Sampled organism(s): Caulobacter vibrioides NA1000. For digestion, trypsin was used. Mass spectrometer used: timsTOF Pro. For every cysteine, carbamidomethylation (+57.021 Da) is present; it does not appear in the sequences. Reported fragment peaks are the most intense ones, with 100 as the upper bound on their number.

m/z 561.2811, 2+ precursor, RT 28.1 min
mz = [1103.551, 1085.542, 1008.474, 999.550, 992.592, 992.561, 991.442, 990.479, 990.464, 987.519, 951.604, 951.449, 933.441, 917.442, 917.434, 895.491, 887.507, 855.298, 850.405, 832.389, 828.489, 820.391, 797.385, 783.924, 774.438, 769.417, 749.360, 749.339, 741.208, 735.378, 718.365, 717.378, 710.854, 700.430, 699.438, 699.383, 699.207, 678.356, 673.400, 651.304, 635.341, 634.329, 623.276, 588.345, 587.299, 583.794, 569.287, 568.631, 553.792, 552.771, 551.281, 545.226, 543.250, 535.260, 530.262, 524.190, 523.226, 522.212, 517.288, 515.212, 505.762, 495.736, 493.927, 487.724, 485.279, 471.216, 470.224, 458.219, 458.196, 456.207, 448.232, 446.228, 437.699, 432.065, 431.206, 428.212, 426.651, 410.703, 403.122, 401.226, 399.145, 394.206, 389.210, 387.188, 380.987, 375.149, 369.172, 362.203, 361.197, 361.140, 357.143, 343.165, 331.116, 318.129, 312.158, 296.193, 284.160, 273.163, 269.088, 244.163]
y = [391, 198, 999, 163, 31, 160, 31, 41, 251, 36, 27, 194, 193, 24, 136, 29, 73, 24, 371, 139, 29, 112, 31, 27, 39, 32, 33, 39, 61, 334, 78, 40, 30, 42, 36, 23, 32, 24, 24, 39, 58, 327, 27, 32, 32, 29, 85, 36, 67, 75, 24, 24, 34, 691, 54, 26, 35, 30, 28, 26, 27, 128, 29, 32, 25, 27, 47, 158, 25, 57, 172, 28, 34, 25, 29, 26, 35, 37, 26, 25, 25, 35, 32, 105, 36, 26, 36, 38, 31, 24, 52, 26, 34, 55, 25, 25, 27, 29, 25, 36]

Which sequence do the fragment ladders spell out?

The 2+ precursor ion, m/z 561.2811, has neutral mass 1120.548 Da.

y series (read from the C-terminus; start 19.018, water plus a proton):
y2 361.197: +342.179 = possibly R + W
y3 448.232: +87.035 = S
y4 535.260: +87.028 = S
y5 634.329: +99.069 = V
y6 735.378: +101.049 = T
y7 850.405: +115.027 = D
y8 951.449: +101.044 = T
y9 1008.474: +57.025 = G
Interval from the last y ion to the full peptide (MH+): 113.08 = L/I

b-ion series, N-terminus onward, starting at 1.007 (a proton):
b 387.188: +386.181 = a stretch of undetermined residues
b 587.299: +200.111 = possibly L/I + S, or T + V

Result: LGTDTVSS[342.179 Da], incomplete where a mass is shown. Mass does not tell L from I, so L stands for either.

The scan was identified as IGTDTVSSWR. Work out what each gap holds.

342.179 Da is WR, whose residues add up to 342.180.
The whole peptide comes to 1120.551 Da, against 1120.548 measured.

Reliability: almost certain, 99%
Fragment assignments:
244.163 a3
318.129 internal TDT
361.197 y2
369.172 b4-H2O
375.149 internal GTDT
387.188 b4
431.206 y3-NH3
448.232 y3
470.224 b5-H2O
495.736 y9-H2O(2+)
535.260 y4
552.771 precursor-NH3(2+)
569.287 b6-H2O
587.299 b6
634.329 y5
735.378 y6
832.389 y7-H2O
850.405 y7
933.441 y8-H2O
951.449 y8
990.464 y9-H2O
991.442 y9-NH3
1008.474 y9